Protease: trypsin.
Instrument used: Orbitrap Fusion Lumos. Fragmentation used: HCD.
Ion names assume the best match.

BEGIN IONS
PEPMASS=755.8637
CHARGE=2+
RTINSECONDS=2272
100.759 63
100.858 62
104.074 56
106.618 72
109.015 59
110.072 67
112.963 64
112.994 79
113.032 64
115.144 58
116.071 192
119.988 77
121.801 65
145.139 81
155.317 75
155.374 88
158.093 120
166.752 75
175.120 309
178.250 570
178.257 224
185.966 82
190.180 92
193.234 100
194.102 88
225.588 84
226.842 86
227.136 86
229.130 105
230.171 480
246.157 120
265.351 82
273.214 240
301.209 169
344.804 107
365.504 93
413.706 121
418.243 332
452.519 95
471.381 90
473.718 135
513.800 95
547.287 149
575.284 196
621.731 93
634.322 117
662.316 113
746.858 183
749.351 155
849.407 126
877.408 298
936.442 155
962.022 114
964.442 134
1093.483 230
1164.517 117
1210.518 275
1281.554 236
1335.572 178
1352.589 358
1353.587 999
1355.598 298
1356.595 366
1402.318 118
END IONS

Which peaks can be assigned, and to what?
y1 = 175.120; y2 = 246.157; y4 = 418.243; y5 = 547.287; y6 = 634.322; y8 = 849.407; y9 = 936.442; y12 = 1210.518; b1 = 301.209; b4 = 575.284; b5 = 662.316; b6 = 749.351; b7 = 877.408; b8 = 964.442; b9 = 1093.483; b10 = 1164.517; y1-NH3 = 158.093; y2-NH3 = 229.130; a1 = 273.214; precursor-H2O++ = 746.858; cleaved tag = 230.171

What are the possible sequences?
(tmt)-AGGC(cam)SSQSEATAR - high, 99%

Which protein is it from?
Ribonucleoside-diphosphate reductase (Dhaf_0267, B8G0R6), residues 1020 to 1032.